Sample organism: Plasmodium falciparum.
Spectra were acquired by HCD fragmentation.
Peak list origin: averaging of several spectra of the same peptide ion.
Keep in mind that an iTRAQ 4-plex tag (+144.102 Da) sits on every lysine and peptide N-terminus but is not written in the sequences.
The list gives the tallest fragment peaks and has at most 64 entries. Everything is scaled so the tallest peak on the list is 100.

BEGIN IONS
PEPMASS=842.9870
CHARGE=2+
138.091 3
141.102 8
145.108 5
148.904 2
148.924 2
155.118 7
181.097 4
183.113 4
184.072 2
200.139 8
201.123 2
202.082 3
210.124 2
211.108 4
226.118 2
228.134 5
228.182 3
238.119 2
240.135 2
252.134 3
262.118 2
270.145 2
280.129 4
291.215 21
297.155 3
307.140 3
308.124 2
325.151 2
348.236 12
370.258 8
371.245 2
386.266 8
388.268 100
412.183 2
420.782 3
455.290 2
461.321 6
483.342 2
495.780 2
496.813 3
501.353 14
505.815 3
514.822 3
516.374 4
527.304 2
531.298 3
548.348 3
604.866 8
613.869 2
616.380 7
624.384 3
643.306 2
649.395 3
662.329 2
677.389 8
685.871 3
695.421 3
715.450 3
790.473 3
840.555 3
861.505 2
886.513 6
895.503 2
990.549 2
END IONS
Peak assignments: y1 291.215 | y2 348.236 | y3 461.321 | y4 624.384 | y5 695.421 | y7 895.503 | b2 548.348 | b3 677.389 | b4 790.473 | b5 861.505 | b6 990.549 | b6^2 495.780 | b7^2 531.298 | a3 649.395 | intact tag 145.108
Call: MKEIAEAYLGK
Probability correct: 99%
Close rivals: none
Stretches of unproven order: M1-K2